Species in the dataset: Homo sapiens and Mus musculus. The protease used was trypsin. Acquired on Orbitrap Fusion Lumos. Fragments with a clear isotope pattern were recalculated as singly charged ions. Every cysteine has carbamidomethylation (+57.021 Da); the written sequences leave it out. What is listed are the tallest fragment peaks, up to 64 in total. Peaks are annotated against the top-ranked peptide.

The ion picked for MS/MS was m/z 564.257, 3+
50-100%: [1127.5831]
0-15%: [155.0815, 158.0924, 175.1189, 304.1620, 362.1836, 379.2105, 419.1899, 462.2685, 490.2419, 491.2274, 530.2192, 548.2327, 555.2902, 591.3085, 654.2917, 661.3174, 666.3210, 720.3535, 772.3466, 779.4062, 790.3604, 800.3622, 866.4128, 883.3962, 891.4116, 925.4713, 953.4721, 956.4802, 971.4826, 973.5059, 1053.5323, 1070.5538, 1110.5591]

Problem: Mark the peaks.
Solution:
175.1189 → y1 +R
304.1620 → y2 +E
419.1899 → y3 +D
548.2327 → y4 +E
661.3174 → y5 +L
790.3604 → y6 +E
891.4116 → y7 +T
379.2105 → b3 +QLH
800.3622 → b6 +EYE
158.0924 → y1-NH3
530.2192 → y4-H2O
772.3466 → y6-H2O
362.1836 → b3-NH3
490.2419 → b4-H2O
491.2274 → b4-NH3
654.2917 → b5-NH3
883.3962 → b7-H2O

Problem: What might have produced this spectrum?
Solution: QLHEYETELEDER, probability 99%

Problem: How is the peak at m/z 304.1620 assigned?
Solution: The peak at m/z 304.1620 is y2: the last 2 residues (ER), charge 1+.